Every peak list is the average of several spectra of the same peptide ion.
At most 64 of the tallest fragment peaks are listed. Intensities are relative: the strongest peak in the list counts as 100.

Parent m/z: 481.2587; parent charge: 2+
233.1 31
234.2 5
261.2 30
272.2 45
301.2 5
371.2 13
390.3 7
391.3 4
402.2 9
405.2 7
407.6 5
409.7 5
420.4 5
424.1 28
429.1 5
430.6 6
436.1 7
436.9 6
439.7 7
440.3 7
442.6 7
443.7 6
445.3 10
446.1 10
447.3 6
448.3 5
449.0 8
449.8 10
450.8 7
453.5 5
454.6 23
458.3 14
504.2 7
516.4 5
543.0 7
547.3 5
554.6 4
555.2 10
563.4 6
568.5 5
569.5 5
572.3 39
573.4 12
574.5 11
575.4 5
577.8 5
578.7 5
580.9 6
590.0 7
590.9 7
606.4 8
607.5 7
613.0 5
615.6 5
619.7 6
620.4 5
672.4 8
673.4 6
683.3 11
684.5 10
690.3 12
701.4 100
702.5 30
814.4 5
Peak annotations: 233.1 a2, 261.2 b2, 272.2 y2, 371.2 y3, 390.3 b3, 440.3 y4-18, 458.3 y4, 504.2 b4, 572.3 y5, 573.4 y5 iso1, 672.4 b6-18, 683.3 y6-18, 690.3 b6, 701.4 y6, 702.5 y6 iso1, 814.4 y7
Proposed peptide: FLENSVPR (high, 99%)
Modified residues: none; Elemental formula: C43H68N12O13; Calculated mass: 960.5029 Da; Intensity explained: 52%; Bond coverage: 6 of 7; Protein: Probable glutamine--tRNA ligase (qrs1, Q9Y7Y8); Location: 569-576; Order taken from the database: P7-R8

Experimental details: Species sampled: Schizosaccharomyces pombe. Which fragmentation method? CID. MS2 resolution: low (0.5 m/z tolerance).